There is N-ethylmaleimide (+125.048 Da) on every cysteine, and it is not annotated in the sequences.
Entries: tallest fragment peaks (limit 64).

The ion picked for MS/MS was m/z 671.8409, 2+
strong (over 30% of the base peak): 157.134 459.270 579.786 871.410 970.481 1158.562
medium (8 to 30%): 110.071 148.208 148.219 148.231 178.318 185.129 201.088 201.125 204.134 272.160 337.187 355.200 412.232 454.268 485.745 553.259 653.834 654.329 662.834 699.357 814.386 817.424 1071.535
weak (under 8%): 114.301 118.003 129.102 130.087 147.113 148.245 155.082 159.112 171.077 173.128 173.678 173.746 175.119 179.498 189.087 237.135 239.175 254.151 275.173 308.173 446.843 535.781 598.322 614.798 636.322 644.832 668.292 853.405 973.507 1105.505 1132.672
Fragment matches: 110.07 imm. H; 129.10 y1-H2O; 130.09 y1-NH3; 147.11 y1; 157.13 a2; 171.08 internal-ST-H2O; 173.13 internal-LS-CO; 185.13 b2; 189.09 internal-ST; 201.13 internal-LS; 204.13 y2; 254.15 b3-H2O; 272.16 b3; 275.17 y3; 355.20 b4-H2O; 412.23 y4; 454.27 b5-H2O; 485.75 y9 2+; 579.79 y11 2+; 636.32 y12 2+; 662.83 precursor-H2O 2+; 699.36 y6; 814.39 y7; 853.41 y8-H2O; 871.41 y8; 970.48 y9; 1071.54 y10; 1158.56 y11
Plausible peptides:
- ALSTVGDTWHAGK	firm, 99%
Molecular formula: C59H91N17O19 | Monoisotopic mass: 1341.6677 Da | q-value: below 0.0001 | Precursor neutral mass: 1341.667 Da | Stretches of unproven order: T8-W9

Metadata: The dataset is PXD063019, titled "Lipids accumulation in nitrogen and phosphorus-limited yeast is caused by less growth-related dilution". Species listed for the study: Yarrowia lipolytica and Rhodotorula toruloides. Sample conditions: strain: IFO0880; material: cells; method: label-free data-dependent acquisition, Orbitrap Fusion Lumos. Digestion enzyme: trypsin. The method of fragmentation was HCD.